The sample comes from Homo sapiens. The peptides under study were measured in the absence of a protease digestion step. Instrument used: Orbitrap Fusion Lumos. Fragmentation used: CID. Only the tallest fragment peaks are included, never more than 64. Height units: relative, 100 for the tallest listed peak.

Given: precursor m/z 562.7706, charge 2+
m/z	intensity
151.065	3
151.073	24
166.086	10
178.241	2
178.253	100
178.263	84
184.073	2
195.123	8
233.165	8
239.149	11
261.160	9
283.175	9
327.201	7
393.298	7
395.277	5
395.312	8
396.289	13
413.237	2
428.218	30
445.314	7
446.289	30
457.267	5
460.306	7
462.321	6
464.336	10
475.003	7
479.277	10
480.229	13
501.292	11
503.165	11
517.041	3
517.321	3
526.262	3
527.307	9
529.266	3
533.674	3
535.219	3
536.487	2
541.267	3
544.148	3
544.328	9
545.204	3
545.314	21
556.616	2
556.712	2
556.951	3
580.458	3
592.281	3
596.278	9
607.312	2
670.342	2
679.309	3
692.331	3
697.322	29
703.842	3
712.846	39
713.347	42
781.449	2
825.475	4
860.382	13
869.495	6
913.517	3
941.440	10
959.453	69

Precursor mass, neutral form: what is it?
With 1.00728 as the proton mass, (m/z − 1.00728) × 2 = 1123.527 Da.

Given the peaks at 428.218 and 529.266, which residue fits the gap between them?
They sit 101.048 apart, and that matches threonine (T) (residue mass 101.048).

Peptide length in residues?
It contains 9 residues.

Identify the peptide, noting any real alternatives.
ATLM(ox)YTYVF 99%

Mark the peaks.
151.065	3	none
151.073	24	none
166.086	10	y1
178.241	2	none
178.253	100	none
178.263	84	none
184.073	2	none
195.123	8	none
233.165	8	none
239.149	11	none
261.160	9	none
283.175	9	none
327.201	7	none
393.298	7	none
395.277	5	none
395.312	8	none
396.289	13	none
413.237	2	none
428.218	30	y3
445.314	7	none
446.289	30	none
457.267	5	none
460.306	7	none
462.321	6	none
464.336	10	none
475.003	7	none
479.277	10	none
480.229	13	none
501.292	11	none
503.165	11	none
517.041	3	none
517.321	3	none
526.262	3	none
527.307	9	none
529.266	3	y4
533.674	3	none
535.219	3	none
536.487	2	none
541.267	3	none
544.148	3	none
544.328	9	none
545.204	3	none
545.314	21	none
556.616	2	none
556.712	2	none
556.951	3	none
580.458	3	none
592.281	3	none
596.278	9	b5
607.312	2	none
670.342	2	none
679.309	3	b6-18
692.331	3	y5
697.322	29	b6
703.842	3	none
712.846	39	none
713.347	42	none
781.449	2	none
825.475	4	none
860.382	13	b7
869.495	6	none
913.517	3	none
941.440	10	b8-18
959.453	69	b8

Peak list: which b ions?
b5, b6, b7 and b8.

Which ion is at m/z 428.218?
mz=428.218; ion=y3; description=the last 3 residues (YVF), charge 1+

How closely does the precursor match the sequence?
Compared with the calculated m/z (562.7703), the error amounts to +0.6 ppm.

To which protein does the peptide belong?
E3 ubiquitin-protein ligase ARIH1 (ARIH1, Q9Y4X5), residues 470 to 478.